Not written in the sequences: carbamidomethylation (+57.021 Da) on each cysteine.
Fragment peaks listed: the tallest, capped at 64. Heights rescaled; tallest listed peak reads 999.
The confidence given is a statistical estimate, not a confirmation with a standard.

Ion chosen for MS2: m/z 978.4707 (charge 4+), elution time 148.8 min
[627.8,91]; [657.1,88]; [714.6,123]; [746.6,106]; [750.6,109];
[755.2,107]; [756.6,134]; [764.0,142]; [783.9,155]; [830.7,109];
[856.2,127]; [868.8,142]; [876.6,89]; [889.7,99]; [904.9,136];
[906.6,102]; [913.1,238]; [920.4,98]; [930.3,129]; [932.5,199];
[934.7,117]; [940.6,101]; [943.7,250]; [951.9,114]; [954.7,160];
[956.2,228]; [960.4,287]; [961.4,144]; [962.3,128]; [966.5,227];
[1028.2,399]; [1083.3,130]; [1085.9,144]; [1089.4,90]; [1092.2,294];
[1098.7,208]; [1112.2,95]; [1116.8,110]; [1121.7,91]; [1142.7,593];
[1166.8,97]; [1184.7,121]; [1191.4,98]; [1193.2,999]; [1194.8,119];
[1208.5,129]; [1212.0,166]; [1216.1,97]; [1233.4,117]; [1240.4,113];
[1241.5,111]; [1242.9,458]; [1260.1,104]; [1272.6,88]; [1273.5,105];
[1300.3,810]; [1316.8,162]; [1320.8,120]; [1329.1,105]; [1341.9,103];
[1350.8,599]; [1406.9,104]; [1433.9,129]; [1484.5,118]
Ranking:
#1 IKNENANAATALTDVTTQFVTIFESMDNEYM[Oxidation]KER	toss-up
#2 IKNENANAATALTDVTTQFVTIFESM[Oxidation]DNEYMKER	toss-up
The peaks do not settle the modification site.
Interpreted peaks (top candidate):
657.1,b13(2+)
714.6,b14(2+)
764.0,b15(2+)
954.7,y15(2+)
1028.2,y16(2+)
1092.2,y17(2+)
1098.7,b11
1142.7,y18(2+)
1193.2,y19(2+)
1242.9,y20(2+)
1300.3,y21(2+)
1350.8,y22(2+)

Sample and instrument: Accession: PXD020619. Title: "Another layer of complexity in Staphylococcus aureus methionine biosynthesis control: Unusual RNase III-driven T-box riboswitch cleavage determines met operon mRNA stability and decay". Sampled organism(s): Staphylococcus aureus subsp. aureus str. Newman. Sample details: strain: Newman; material: cells; medium: chemically defined medium without methionine; treatment: methionine addition after methionine deprivation; dose: 10 mM methionine; time: 60 min after methionine addition; method: Orbitrap Elite, label-free. Proteolytic enzyme: trypsin. Ion dissociation was performed by CID. Fragment m/z values are accurate only to about 0.5.